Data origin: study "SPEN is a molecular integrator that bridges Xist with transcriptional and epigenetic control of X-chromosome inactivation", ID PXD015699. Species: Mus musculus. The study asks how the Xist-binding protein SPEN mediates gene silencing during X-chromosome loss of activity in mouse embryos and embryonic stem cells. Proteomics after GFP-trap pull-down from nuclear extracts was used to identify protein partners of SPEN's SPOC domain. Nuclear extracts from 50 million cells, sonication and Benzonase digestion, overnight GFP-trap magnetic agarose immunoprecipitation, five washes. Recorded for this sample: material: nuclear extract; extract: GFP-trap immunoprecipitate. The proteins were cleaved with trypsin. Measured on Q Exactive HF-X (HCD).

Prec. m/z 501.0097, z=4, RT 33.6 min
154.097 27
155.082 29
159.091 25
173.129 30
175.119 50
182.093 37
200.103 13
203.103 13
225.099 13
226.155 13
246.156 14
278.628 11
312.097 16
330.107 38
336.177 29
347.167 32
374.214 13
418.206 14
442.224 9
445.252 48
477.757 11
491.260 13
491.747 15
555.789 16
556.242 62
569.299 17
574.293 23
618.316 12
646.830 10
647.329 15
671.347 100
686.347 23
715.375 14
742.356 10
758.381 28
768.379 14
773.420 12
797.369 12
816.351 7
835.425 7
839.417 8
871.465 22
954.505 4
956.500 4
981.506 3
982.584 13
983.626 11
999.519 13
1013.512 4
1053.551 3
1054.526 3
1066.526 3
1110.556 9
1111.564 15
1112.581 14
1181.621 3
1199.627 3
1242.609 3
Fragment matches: y1 at 175.119; y2 at 246.156; y3 at 374.214; y4 at 445.252; y5 at 574.293; y6 at 671.347; y6++ at 336.177; y7 at 758.381; y8 at 871.465; y9 at 999.519; y14++ at 835.425; y9-H2O at 981.506; y9-H2O++ at 491.260; y9-NH3++ at 491.747
Top candidate: MSLQEREKQLSPEAQAR - confident, 99%
Elemental formula: C82H141N27O29S
Precursor mass error: -0.6 ppm
Bond coverage: 10 of 16
Protein: PHD finger protein 14 (Phf14, Q9D4H9)
Measured neutral mass: 2000.010 Da
Order not fixed by the main ion series: M1-L3, Q4-K8